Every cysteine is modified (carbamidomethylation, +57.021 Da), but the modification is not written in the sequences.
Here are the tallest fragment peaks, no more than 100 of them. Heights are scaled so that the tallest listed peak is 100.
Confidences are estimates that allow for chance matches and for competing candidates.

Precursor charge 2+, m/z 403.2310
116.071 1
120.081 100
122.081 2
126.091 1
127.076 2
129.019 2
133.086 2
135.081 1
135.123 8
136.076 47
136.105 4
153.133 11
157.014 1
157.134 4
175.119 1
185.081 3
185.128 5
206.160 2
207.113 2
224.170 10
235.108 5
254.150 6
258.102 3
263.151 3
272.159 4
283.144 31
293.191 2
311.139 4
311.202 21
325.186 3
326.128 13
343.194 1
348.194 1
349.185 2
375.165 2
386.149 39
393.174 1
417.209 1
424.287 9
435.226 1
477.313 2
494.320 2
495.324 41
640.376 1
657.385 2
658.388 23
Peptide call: FYALSAK(+6.02)
P(correct): 0.99
Chemical formula: C33[13C]6H58N8O10
Bonds covered: 6 of 6
Organism: Mus musculus
Measured neutral mass: 804.447 Da
Stretches of unproven order: none
Fragment matches:
120.081,immonium F
135.123,y1-H2O
136.076,immonium Y
136.105,y1-NH3
153.133,y1
157.134,int. AL-CO
185.128,int. AL
206.160,y2-H2O
207.113,int. YA-CO
224.170,y2
235.108,int. YA
254.150,int. ALS-H2O
272.159,int. ALS
283.144,a2
293.191,y3-H2O
311.139,b2
311.202,y3
348.194,int. YAL
424.287,y4
435.226,int. YALS
477.313,y5-H2O
495.324,y5
640.376,y6-H2O
658.388,y6

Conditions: Material from Mus musculus was analysed. Recorded for this sample: material: liver; genotype: Acsf3 knockdown (sh-Acsf3); time: 21 hour; extract: anti-malonyl-lysine antibody enrichment; spike-in: heavy SILAC liver reference mix. The peptides come from proteins digested with trypsin. Fragment spectra were generated by HCD and measured on Orbitrap Exploris 480.